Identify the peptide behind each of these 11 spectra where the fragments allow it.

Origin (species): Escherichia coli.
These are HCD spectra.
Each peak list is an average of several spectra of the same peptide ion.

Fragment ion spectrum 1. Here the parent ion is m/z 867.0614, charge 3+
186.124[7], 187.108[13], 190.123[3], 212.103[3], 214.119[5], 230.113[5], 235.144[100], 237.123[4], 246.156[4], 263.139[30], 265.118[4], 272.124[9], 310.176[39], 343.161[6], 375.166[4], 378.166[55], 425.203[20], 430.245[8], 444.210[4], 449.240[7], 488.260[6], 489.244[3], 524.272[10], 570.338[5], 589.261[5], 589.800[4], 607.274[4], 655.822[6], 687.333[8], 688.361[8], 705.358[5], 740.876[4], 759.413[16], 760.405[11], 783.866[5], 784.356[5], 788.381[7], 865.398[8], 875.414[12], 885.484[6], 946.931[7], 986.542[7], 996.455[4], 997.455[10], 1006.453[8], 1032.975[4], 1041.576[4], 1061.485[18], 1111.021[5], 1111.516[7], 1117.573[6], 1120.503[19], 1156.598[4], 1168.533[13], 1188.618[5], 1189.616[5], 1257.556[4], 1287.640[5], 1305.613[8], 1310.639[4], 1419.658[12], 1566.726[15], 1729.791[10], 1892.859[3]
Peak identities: {"212.103": "int(GAT-H2O)", "230.113": "int(GAT)", "235.144": "a2", "237.123": "int(TY-CO)", "263.139": "b2", "265.118": "int(TY)", "272.124": "int(DVG)", "310.176": "y2", "343.161": "int(DVGA)", "378.166": "b3", "425.203": "y3", "524.272": "y4", "687.333": "y5", "784.356": "y12^2", "788.381": "y6", "875.414": "y7", "1006.453": "y8", "1111.516": "y18^2", "1120.503": "y9"}
Sequence: YVDVGATYYFNK[Carboxymethyl]NMSTYVDYK
Confidence in the match: firm

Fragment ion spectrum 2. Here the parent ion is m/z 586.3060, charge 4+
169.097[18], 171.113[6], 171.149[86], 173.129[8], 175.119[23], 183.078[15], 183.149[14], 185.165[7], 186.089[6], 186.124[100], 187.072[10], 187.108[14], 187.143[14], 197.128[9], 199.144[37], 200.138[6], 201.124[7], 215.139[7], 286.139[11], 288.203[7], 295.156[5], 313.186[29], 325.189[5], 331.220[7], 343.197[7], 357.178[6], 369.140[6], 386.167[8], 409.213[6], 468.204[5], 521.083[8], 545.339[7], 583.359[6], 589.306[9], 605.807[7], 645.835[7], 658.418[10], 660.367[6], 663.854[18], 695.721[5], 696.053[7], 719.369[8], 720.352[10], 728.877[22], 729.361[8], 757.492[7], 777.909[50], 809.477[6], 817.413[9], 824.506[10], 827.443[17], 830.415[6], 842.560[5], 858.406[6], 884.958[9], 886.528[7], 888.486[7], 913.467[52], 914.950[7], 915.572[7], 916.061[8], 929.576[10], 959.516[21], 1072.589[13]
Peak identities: {"171.149": "a2", "175.119": "y1", "199.144": "b2", "295.156": "y4^2", "313.186": "b3", "331.220": "y2", "386.167": "int(NVGD)", "409.213": "y6^2", "589.306": "y4", "817.413": "y6", "830.415": "y13^2"}
Sequence: VVNVGDVVEVM[Carbamidomethyl]VLDIDEERR
Confidence in the match: fair

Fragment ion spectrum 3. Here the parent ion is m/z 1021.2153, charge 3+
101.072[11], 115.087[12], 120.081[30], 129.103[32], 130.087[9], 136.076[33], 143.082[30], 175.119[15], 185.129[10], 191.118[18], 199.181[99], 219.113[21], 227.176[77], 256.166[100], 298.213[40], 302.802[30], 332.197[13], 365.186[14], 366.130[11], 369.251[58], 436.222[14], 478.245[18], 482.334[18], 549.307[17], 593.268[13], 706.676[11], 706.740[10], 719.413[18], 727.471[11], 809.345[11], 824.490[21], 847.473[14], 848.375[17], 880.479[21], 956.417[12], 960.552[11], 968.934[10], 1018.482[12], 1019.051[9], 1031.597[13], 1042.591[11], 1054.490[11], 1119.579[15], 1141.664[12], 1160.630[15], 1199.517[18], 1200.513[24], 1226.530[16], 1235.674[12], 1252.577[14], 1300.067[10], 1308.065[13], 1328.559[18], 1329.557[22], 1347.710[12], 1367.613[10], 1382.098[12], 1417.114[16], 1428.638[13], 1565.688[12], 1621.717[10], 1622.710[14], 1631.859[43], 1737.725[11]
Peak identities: {"101.072": "imm(Q)", "115.087": "a1", "129.103": "y1-H2O", "130.087": "y1-NH3", "136.076": "imm(Y)", "143.082": "b1", "256.166": "b2", "298.213": "int(IIA)", "365.186": "y3", "366.130": "int(SDY)", "369.251": "b3", "436.222": "y4", "482.334": "b4", "549.307": "y5", "719.413": "y7", "824.490": "b7", "847.473": "y8", "880.479": "y17^2", "960.552": "y9", "1031.597": "y10", "1119.579": "y21^2", "1160.630": "y11", "1631.859": "y16"}
Sequence: [Carbamyl]-VLLLDNLSDYIKPGMSVEAIQGIIASMK
Confidence in the match: firm

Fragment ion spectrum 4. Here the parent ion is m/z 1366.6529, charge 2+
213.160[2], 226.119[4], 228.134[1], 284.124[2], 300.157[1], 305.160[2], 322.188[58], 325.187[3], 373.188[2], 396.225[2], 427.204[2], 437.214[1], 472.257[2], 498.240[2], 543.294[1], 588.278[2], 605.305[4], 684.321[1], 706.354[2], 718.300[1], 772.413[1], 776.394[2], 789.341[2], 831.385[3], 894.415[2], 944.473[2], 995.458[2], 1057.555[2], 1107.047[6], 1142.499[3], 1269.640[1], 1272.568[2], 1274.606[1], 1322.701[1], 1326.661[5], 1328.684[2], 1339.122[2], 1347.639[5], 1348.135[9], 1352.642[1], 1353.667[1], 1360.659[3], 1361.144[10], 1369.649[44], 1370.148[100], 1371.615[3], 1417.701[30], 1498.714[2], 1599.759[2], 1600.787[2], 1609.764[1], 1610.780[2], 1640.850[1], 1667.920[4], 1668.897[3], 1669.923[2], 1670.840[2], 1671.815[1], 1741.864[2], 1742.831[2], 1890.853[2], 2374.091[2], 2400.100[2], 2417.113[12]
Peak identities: {"213.160": "b2", "284.124": "int(PAD)", "305.160": "y2-NH3", "322.188": "y2", "437.214": "y3", "588.278": "y5-NH3", "605.305": "y5", "706.354": "y6", "894.415": "y8", "995.458": "y9", "1272.568": "y12"}
Sequence: VLIESTSNQVNQFGGYTGMTPADFR
Confidence in the match: good

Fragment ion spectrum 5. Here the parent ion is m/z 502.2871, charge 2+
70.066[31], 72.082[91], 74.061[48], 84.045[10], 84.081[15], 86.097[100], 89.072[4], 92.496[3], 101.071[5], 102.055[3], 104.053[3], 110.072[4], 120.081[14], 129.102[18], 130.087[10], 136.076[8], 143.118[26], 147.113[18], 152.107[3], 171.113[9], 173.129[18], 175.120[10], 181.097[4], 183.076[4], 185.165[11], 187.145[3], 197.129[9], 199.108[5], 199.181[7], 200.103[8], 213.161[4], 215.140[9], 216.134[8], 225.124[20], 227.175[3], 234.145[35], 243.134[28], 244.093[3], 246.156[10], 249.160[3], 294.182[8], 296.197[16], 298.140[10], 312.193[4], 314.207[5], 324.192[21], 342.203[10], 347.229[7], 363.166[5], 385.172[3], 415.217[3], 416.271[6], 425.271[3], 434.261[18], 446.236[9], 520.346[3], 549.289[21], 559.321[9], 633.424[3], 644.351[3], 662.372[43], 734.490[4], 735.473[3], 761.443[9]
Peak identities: {"72.082": "imm(V)", "74.061": "imm(T)", "84.081": "imm(K-NH3)", "86.097": "imm(L/I)", "129.102": "y1-H2O", "130.087": "y1-NH3", "147.113": "y1", "185.165": "int(VL-CO)", "213.161": "int(VL)", "215.140": "a2", "216.134": "y2-H2O", "225.124": "b2-H2O", "234.145": "y2", "243.134": "b2", "314.207": "a3", "324.192": "b3-H2O", "342.203": "b3", "347.229": "y3", "415.217": "int(VLDS)", "434.261": "y4", "549.289": "y5", "662.372": "y6", "761.443": "y7"}
Sequence: [Formyl]-LTVLDSLSK
Confidence in the match: fair
Competing matches: LT[Formyl]VLDSLSK - speculative

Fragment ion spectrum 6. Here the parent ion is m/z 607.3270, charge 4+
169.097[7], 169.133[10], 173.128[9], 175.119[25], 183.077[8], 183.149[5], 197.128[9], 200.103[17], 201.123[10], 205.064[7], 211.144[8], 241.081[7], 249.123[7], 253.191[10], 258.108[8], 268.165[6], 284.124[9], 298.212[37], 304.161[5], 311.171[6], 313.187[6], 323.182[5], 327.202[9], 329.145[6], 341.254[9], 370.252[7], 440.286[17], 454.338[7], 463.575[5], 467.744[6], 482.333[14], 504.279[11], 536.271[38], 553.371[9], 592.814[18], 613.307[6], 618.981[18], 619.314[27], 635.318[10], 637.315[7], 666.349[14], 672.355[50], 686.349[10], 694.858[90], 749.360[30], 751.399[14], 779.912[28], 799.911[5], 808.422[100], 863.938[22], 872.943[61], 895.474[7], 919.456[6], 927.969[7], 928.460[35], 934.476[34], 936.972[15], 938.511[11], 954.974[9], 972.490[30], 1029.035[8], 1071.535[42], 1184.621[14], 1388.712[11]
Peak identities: {"175.119": "y1", "298.212": "b3", "304.161": "y2", "454.338": "a5", "482.333": "b5", "504.279": "y4", "553.371": "b6", "635.318": "y5", "686.349": "y11-H2O^2", "749.360": "y6", "751.399": "b21^3", "799.911": "y14-H2O^2", "928.460": "y16-H2O^2"}
Sequence: LAIALAQEGGIGFIHK[Carboxymethyl]NMSIER
Confidence in the match: good

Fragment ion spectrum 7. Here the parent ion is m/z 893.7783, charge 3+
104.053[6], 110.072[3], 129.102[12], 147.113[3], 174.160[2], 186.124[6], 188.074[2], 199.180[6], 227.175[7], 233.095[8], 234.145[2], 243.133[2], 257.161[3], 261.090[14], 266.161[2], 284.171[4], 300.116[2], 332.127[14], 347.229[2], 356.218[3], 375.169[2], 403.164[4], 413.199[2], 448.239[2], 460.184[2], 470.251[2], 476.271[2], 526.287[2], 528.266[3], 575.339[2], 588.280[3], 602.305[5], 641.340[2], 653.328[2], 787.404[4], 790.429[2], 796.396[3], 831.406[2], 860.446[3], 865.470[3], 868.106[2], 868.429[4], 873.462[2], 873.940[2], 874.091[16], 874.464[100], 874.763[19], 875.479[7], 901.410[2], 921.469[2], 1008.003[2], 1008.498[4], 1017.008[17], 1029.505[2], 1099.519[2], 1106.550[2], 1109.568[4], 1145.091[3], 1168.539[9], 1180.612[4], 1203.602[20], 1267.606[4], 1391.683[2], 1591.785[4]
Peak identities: {"104.053": "imm(M)", "110.072": "imm(H)", "129.102": "y1-H2O", "147.113": "y1", "233.095": "a2", "261.090": "b2", "266.161": "y2-H2O", "284.171": "y2", "332.127": "b3", "375.169": "a4", "403.164": "b4", "460.184": "b5", "470.251": "y3", "588.280": "b6", "901.410": "b9", "1029.505": "b10"}
Sequence: MEAAGKPTDKPNLVC[Carbamidomethyl]GPVQICWHK
Confidence in the match: good

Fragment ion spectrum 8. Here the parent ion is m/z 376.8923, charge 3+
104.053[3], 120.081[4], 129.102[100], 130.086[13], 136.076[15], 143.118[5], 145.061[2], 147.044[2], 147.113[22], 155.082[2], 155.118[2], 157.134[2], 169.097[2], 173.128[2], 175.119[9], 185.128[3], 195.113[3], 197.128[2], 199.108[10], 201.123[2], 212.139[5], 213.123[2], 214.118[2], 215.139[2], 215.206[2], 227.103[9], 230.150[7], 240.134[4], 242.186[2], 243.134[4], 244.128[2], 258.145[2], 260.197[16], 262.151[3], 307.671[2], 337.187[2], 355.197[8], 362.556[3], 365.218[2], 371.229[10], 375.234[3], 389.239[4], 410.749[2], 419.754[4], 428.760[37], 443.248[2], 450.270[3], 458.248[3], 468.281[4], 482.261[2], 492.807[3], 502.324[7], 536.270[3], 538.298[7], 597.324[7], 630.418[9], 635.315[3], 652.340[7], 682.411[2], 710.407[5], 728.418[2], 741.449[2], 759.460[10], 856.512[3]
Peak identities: {"129.102": "y1-H2O", "130.086": "y1-NH3", "145.061": "b1", "147.113": "y1", "242.186": "y2-H2O", "260.197": "y2", "337.187": "int(KPE-H2O)", "355.197": "int(KPE)", "371.229": "y3-H2O", "389.239": "y3", "419.754": "y7-H2O^2", "428.760": "y7^2", "468.281": "int(PEKL)", "492.807": "y8^2", "502.324": "y4", "597.324": "int(PEKLE)", "630.418": "y5", "710.407": "int(PEKLEL)", "741.449": "y6-H2O", "759.460": "y6", "856.512": "y7"}
Sequence: [Carbamyl]-TKPEKLELK
Confidence in the match: firm

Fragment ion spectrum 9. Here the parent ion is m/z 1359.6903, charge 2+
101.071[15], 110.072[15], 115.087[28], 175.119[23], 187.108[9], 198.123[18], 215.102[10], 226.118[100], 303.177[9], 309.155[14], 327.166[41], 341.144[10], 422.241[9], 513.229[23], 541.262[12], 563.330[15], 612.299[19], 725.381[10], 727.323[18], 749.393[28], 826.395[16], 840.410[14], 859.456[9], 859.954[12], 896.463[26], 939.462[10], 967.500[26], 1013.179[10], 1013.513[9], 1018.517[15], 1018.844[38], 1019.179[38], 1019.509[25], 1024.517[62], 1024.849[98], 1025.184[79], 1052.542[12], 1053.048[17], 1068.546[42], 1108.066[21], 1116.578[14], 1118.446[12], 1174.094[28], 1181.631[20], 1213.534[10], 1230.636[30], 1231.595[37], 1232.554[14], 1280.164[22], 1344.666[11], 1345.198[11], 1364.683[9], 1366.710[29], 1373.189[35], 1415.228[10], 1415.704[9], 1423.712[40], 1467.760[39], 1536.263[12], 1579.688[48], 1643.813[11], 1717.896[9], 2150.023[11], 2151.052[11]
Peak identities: {"101.071": "imm(Q)", "110.072": "imm(H)", "175.119": "y1", "303.177": "y2", "563.330": "y4", "725.381": "y13-H2O^2", "749.393": "y6", "859.456": "y15^2", "859.954": "y15^2 isotope", "896.463": "y7", "967.500": "y8", "1068.546": "y9", "1181.631": "y10", "1366.710": "y12", "1467.760": "y13", "1717.896": "y15"}
Sequence: EVIDQSTLDHLTGQLTAFGEFIQR
Confidence in the match: good

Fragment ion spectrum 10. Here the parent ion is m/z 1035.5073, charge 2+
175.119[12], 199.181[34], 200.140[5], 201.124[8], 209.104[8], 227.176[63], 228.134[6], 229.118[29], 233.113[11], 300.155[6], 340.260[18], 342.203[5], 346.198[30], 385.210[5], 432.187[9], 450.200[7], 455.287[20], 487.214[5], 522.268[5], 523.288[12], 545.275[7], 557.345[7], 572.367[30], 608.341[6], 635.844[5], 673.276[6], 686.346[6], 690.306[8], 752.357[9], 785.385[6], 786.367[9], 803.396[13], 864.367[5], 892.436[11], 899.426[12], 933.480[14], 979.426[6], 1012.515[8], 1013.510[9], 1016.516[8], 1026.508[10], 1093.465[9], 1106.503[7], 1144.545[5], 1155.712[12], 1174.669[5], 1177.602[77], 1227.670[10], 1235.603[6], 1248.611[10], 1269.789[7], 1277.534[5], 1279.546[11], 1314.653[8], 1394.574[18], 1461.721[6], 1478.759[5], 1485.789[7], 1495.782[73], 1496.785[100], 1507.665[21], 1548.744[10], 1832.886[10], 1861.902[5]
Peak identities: {"175.119": "y1", "209.104": "b2", "522.268": "b5", "686.346": "y6", "1026.508": "parent-H2O^2", "1144.545": "y10", "1314.653": "y12", "1461.721": "y13", "1548.744": "y14", "1861.902": "y17"}
Sequence: HAEALSFGLNC[Carbamidomethyl]ALGPDELR
Confidence in the match: good

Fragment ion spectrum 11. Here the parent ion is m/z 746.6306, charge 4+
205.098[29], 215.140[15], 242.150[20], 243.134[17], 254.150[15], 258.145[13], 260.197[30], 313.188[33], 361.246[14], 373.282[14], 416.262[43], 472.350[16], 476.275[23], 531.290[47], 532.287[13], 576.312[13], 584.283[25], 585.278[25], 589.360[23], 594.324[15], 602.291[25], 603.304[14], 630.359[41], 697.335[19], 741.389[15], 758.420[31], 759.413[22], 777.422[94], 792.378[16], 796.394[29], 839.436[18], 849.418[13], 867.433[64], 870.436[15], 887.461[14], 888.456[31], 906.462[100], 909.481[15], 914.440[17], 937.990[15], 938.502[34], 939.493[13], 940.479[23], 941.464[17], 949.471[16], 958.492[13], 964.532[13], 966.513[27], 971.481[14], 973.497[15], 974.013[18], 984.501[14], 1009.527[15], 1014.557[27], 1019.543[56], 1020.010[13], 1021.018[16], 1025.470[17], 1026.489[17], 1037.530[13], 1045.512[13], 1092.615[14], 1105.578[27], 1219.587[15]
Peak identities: {"242.150": "int(AAV)", "416.262": "y4", "531.290": "y5", "532.287": "y5 isotope", "584.283": "b5-H2O", "585.278": "b5-NH3", "602.291": "b5", "603.304": "b5 isotope", "630.359": "y6", "741.389": "y7-NH3", "758.420": "y7", "759.413": "y7 isotope", "870.436": "y8-NH3", "887.461": "y8", "940.479": "y9-H2O", "941.464": "y9-NH3", "958.492": "y9", "1019.543": "y19-H2O^2", "1020.010": "y19-NH3^2", "1025.470": "b10-H2O", "1026.489": "b10-H2O isotope", "1045.512": "y10"}
Sequence: QPVYNPATGDVLLE[Carbamidomethyl]IAEASAEQVDAAVR
Confidence in the match: tentative
Competing matches: QPVYNPATGDVLLEIAE[Carbamidomethyl]ASAEQVDAAVR - tentative; QPVYNPATGD[Carbamidomethyl]VLLEIAEASAEQVDAAVR - speculative